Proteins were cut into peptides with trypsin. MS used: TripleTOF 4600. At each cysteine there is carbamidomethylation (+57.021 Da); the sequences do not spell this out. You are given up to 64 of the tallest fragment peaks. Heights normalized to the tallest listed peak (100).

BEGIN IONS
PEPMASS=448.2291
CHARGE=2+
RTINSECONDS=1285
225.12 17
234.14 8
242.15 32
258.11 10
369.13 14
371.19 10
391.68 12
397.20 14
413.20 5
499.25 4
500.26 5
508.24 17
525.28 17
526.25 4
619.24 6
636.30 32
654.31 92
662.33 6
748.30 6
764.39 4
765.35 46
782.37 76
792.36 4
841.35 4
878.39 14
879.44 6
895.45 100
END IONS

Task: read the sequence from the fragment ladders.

The precursor, m/z 448.2291 with charge state 2+, has neutral mass 894.444 Da.

y ladder as read from the C-terminus, with water plus a proton (19.018) as the base:
y2 234.14: +215.12 = possibly K + S (order not shown)
y3 397.20: +163.06 = Y
y5 654.31: +257.11 = possibly A + W, or E + Q (order not shown)
y6 782.37: +128.06 = Q
Remainder from the last y ion to MH+: 113.08 = L/I

b ladder, read from the N-terminal end, beginning with a proton (1.007):
b2 242.15: +241.14 = possibly L/I + Q (order not shown)
b3 371.19: +129.04 = E
b4 499.25: +128.06 = Q
b5 662.33: +163.08 = Y
Last b -> MH+ - H2O (whole peptide): 215.11 = possibly K + S, or N + T, or Q + S (order not shown)

From these steps alone: LQEQY<215.12>. Each L may be isoleucine.

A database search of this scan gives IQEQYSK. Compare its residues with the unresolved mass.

- SK: calculated 215.127, observed 215.12
Its calculated mass is 894.445 Da, and the precursor gives 894.444.

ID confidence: near certain
Ions assigned: {"precursor": 895.45, "y5": 654.31, "y6": 782.37, "y6-NH3": 765.35, "b2": 242.15, "y5-H2O": 636.30, "b2-NH3": 225.12, "y4-NH3": 508.24, "y3": 397.20, "y6(2+)": 391.68, "b3": 371.19, "int QE": 258.11, "y2": 234.14, "b5": 662.33, "b4": 499.25}